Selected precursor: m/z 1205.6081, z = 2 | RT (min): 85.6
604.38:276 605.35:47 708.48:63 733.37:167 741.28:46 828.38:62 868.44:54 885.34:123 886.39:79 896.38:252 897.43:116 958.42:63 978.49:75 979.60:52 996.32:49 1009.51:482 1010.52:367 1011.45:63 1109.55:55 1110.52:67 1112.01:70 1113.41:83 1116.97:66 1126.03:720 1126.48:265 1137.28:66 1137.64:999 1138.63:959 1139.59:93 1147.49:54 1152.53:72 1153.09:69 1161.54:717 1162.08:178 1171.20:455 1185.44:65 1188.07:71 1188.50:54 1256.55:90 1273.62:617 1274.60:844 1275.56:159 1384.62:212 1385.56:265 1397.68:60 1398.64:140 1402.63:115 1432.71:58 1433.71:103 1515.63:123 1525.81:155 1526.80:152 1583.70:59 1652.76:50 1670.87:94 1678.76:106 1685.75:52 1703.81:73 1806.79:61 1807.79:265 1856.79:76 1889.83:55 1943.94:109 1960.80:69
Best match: (+304.21)-ALDEYIQPYQGSWGSIHAA - high, 99%
PTMs: a TMTpro tag on the N-terminus
Calculated monoisotopic mass: 2409.1926 Da
Error: +3.8 ppm
Bond coverage: 11 of 18
Protein: Polyketide cyclase (KY5_6658, A0A291QJJ2)
Residues: 77-95
Organism: Streptomyces formicae
Observed mass: 2409.202 Da
Peptide ends: one end was not made by the enzyme
Interpreted peaks:
604.38	b(3)
605.35	b(3) isotope
733.37	b(4)
741.28	y(7)
828.38	y(8)
868.44	a(5)
885.34	y(9)
886.39	y(9) isotope
896.38	b(5)
897.43	b(5) isotope
1009.51	b(6)
1010.52	b(6) isotope
1109.55	a(7)
1126.03	b(17)^2
1137.64	b(7)
1161.54	b(18)^2
1256.55	y(12)-17
1273.62	y(12)
1384.62	y(13)-17
1397.68	b(9)
1525.81	b(10)
1526.80	b(10) isotope
1652.76	b(12)-17
1806.79	y(16)

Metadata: Sample organism: Streptomyces formicae. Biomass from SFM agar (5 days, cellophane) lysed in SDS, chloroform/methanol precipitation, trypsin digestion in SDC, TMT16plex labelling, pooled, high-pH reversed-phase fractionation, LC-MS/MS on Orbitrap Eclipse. Proteins were cut into peptides with trypsin. How were the spectra acquired? On Orbitrap Eclipse, using CID. Expect fragment mass errors of up to 0.5 m/z.